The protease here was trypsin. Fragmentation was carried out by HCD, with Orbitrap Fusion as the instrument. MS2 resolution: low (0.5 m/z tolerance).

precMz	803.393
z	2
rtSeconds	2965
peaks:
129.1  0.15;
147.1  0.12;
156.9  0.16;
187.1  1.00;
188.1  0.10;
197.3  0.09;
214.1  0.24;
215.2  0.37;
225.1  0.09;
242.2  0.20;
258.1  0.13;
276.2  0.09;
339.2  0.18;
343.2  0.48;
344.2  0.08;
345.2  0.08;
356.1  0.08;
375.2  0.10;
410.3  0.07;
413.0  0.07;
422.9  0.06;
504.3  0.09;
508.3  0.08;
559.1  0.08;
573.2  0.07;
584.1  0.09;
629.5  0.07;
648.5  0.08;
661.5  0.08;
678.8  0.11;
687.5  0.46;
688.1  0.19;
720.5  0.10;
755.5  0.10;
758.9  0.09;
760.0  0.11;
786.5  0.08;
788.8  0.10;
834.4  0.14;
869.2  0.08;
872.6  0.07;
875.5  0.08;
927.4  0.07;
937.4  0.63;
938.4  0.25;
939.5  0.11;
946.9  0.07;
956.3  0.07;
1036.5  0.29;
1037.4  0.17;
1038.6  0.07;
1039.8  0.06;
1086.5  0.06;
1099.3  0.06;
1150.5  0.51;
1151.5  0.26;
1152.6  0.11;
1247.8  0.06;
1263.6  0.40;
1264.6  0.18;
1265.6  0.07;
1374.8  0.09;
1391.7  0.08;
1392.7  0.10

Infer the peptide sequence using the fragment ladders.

The 2+ precursor at m/z 803.393 corresponds to a neutral mass of 1604.771 Da.

The y series goes from the C-terminus, and its starting value is water plus a proton (19.018):
y1 147.1: +128.1 = K/Q
y2 276.2: +129.1 = E
y3 375.2: +99.0 = V
y4 504.3: +129.1 = E
y6 720.5: +216.2 = perhaps C + L/I, or D + T, or E + S (order unknown)
y7 834.4: +113.9 = N
y8 937.4: +103.0 = C
y9 1036.5: +99.1 = V
y10 1150.5: +114.0 = N
y11 1263.6: +113.1 = L/I
y12 1391.7: +128.1 = K/Q
Remainder from the last y ion to MH+: 214.1 = perhaps D + V, or L/I + T (order unknown)

b ladder, read from the N-terminal end, beginning with a proton (1.007):
b2 215.2: +214.2 = perhaps D + V, or L/I + T (order unknown)
b3 343.2: +128.0 = K/Q

Result: <214.2>(K/Q)LNVCN<216.2>EVE(K/Q), incomplete where a mass is shown. I and L are not distinguished.

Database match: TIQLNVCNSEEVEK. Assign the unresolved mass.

Gap 214.2 -> TI (214.132)
Gap 216.2 -> SE (216.075)
Peptide mass: 1604.772 Da (calculated).

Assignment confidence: secure, 99%
Peak labels:
129.1 y1-18
147.1 y1
187.1 a2
215.2 b2
258.1 y2-18
276.2 y2
343.2 b3
375.2 y3
504.3 y4
687.5 y12-18^2
720.5 y6
834.4 y7
937.4 y8
938.4 y8 M+1
956.3 b9-17
1036.5 y9
1037.4 y9 M+1
1150.5 y10
1151.5 y10 M+1
1263.6 y11
1264.6 y11 M+1
1391.7 y12